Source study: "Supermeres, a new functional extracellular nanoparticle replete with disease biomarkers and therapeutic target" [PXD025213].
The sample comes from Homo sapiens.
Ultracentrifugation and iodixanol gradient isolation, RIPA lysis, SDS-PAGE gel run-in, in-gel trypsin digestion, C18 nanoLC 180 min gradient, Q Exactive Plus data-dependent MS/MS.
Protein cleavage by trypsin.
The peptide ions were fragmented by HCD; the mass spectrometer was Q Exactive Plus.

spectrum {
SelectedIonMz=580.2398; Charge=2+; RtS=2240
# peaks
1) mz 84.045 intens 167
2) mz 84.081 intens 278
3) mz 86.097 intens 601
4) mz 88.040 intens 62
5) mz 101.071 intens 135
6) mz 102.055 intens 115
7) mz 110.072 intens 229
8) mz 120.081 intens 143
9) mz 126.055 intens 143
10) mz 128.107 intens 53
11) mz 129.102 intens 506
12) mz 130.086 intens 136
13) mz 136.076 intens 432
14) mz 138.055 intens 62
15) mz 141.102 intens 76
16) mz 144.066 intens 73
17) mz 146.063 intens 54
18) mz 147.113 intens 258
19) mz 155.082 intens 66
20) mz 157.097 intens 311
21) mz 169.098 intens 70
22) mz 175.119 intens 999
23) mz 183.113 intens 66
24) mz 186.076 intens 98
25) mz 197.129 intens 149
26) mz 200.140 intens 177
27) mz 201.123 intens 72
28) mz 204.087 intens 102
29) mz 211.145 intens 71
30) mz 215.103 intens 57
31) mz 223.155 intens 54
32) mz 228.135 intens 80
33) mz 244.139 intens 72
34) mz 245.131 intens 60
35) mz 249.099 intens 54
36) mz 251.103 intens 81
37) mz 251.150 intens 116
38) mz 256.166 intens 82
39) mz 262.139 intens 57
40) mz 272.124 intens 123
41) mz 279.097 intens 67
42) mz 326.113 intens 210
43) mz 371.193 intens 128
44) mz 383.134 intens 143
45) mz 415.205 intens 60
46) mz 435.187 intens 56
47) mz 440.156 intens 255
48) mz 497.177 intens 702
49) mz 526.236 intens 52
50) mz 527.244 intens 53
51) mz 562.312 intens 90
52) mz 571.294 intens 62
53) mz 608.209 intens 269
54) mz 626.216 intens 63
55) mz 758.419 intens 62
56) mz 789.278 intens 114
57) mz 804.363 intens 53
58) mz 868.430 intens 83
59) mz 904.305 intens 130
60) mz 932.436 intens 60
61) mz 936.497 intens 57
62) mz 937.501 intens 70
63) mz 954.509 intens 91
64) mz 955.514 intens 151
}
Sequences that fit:
- VGVDYEGGGC[+47.9847]R 90%
Mods: trioxidation on C10; Calculated mass: 1158.4612 Da; Precursor mass error: +3.4 ppm; Bonds covered: 9 of 10; From protein: Procollagen-lysine,2-oxoglutarate 5-dioxygenase 1 (PLOD1, Q02809); Location: 671-681; Species: Homo sapiens
Fragment assignments:
84.045 imm(E-H2O)
88.040 imm(D)
102.055 imm(E)
129.102 a2
136.076 imm(Y)
157.097 b2
175.119 y1
215.103 int. VD
251.103 int. DY-CO
256.166 b3
272.124 int. GVD
279.097 int. DY
326.113 y2
371.193 b4
383.134 y3
435.187 int. GVDY
440.156 y4
497.177 y5
608.209 y6-H2O
626.216 y6
789.278 y7
904.305 y8